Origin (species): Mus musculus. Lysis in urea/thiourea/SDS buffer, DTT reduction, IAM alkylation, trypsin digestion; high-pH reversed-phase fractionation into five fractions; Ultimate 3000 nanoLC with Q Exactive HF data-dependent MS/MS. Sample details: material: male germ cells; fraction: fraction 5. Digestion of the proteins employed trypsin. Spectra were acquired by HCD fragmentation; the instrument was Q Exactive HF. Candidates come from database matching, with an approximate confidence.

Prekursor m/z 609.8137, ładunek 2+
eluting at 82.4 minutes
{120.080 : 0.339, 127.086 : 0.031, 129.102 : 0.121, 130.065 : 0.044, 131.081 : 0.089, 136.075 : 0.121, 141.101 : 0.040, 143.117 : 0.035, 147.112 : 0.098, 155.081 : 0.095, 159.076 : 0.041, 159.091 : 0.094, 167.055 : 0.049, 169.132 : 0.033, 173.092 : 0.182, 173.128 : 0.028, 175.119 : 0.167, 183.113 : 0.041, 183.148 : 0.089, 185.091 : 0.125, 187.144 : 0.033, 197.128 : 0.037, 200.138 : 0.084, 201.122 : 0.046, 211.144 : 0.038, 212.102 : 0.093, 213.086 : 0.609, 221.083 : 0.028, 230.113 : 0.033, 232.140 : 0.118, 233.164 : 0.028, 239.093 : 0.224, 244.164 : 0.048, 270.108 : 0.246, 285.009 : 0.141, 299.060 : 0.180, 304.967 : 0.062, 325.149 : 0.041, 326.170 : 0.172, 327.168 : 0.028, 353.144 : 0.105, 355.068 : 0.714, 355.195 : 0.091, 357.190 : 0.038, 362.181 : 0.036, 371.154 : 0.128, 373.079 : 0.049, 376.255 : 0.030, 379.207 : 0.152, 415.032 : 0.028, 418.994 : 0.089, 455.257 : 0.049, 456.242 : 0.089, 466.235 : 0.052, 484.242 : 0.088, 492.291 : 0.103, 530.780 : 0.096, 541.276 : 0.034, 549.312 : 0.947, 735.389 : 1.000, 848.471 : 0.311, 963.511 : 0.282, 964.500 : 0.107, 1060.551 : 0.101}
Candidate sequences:
1. TGPN[Deamidated]LWGLFGR | 99%
PTMs: deamidation on N4; Explained intensity: 63%; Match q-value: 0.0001; From protein: Cytochrome c, testis-specific (Cyct, P00015); Taxon: Mus musculus; Precursor neutral mass: 1217.613 Da; Residues whose order the peaks leave open: T1-G2
Annotated peaks:
175.119  y1+
232.140  y2+
379.207  y3+
492.291  y4+
549.312  y5+
735.389  y6+
848.471  y7+
963.511  y8+
1060.551  y9+
530.780  y9++
159.076  b2+
371.154  b4+
484.242  b5+
362.181  y3-NH3+
353.144  b4-H2O+
131.081  a2+
456.242  a5+
127.086  GP-CO internal
155.081  GP internal
185.091  PN[Deamidated]-CO internal
213.086  PN[Deamidated] internal
270.108  GPN[Deamidated] internal
326.170  PN[Deamidated]L internal
357.190  LWG internal
120.080  imm. F
159.091  imm. W